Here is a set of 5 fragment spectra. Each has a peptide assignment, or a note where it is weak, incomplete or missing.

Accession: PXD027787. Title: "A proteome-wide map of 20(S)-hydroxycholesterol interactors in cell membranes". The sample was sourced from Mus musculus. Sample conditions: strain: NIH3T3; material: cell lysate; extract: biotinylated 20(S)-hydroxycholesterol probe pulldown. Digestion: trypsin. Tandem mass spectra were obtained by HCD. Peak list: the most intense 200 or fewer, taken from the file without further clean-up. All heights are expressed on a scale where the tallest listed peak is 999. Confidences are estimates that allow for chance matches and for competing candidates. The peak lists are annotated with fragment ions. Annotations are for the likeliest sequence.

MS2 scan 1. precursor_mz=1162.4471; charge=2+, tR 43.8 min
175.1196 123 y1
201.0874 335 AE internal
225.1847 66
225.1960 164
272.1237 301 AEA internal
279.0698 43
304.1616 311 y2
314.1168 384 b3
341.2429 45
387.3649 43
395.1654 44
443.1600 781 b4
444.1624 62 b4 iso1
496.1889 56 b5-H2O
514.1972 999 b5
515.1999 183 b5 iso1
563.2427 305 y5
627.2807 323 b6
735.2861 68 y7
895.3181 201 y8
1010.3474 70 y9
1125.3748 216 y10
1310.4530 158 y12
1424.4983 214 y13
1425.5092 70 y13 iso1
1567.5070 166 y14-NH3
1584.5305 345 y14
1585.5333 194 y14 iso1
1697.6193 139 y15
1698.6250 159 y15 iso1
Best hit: C[Pyro-carbamidomethyl]VAEALLC[Carbamidomethyl]NGQDDC[Carbamidomethyl]GDGSDER [70%]

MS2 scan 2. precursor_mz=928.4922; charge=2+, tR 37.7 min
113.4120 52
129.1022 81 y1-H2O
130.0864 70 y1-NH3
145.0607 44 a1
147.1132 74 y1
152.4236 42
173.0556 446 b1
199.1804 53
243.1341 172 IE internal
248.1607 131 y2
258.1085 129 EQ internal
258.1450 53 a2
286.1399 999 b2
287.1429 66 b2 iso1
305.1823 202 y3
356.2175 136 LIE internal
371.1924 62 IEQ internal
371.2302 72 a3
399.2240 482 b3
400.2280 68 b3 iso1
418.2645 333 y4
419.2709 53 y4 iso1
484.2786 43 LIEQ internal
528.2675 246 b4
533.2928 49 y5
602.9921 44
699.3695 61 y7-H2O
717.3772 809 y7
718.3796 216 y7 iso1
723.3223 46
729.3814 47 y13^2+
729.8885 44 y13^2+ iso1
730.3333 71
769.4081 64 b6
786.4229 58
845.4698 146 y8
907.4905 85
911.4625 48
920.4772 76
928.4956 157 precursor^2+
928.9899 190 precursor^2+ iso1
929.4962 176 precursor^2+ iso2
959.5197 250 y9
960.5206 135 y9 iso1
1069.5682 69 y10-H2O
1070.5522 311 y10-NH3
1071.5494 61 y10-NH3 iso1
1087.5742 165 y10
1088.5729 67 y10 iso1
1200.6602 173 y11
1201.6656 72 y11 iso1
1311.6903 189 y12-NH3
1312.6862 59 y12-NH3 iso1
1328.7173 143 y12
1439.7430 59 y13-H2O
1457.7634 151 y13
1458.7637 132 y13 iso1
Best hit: [Carbamyl]-ELIEQLQNKPSDLGTK [90%]
Elemental formula: C79H134N22O29; Theoretical neutral mass: 1854.9687 Da; Taxon: Mus musculus; Residues the ladder does not order: P10-S11

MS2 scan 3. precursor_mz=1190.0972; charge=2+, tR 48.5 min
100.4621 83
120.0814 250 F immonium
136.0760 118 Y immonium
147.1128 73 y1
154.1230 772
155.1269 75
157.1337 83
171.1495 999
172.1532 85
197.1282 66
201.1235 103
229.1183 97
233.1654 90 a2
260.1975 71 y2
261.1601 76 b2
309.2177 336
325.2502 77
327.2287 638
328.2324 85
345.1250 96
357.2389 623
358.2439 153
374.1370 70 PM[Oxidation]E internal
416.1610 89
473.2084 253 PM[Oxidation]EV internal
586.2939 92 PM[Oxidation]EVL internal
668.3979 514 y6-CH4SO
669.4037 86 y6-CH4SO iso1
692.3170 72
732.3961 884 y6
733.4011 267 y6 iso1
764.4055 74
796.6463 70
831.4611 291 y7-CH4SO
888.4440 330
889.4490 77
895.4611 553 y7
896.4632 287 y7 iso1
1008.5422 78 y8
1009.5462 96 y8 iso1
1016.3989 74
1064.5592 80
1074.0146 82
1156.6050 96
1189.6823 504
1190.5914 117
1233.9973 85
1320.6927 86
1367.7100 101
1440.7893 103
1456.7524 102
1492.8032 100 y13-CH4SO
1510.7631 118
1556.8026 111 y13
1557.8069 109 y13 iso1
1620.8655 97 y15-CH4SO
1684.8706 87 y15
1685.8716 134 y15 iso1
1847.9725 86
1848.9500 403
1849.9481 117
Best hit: FISGSMAGATAQTFIYPM[Oxidation]EVLK isolated at M+1 [90%]
Elemental formula: C108H168N24O32S2; Theoretical neutral mass: 2377.1698 Da; Taxon: Mus musculus; Residues the ladder does not order: F1-I2, S3-A7, G8-A9, T10-F14, P17-V20

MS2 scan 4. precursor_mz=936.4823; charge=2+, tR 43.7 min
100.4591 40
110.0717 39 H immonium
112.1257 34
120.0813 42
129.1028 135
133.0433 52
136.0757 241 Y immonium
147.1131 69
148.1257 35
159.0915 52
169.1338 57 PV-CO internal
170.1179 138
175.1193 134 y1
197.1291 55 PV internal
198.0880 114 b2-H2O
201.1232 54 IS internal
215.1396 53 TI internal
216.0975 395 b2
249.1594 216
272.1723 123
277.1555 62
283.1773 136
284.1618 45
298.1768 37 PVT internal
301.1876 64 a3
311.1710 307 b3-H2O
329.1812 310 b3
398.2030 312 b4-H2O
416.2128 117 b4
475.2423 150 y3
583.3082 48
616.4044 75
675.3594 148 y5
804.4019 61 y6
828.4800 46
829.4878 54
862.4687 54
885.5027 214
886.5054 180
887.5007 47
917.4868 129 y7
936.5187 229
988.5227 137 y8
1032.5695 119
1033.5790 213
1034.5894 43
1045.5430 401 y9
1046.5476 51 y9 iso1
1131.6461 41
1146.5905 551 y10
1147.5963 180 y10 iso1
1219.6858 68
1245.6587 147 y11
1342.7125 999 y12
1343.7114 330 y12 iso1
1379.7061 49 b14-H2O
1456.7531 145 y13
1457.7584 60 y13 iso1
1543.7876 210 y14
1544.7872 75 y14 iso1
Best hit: [Carbamyl]-ATISNPVTGALETVHYR [80%]

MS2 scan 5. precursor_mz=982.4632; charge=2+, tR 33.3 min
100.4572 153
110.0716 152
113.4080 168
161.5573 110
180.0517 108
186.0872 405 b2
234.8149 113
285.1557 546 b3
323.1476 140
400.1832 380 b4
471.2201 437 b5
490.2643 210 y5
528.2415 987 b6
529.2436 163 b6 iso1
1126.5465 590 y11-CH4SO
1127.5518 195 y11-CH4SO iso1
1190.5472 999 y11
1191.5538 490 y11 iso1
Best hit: [Carbamyl]-AAVDAGFVPNDM[Oxidation]QVGQTGK [40%]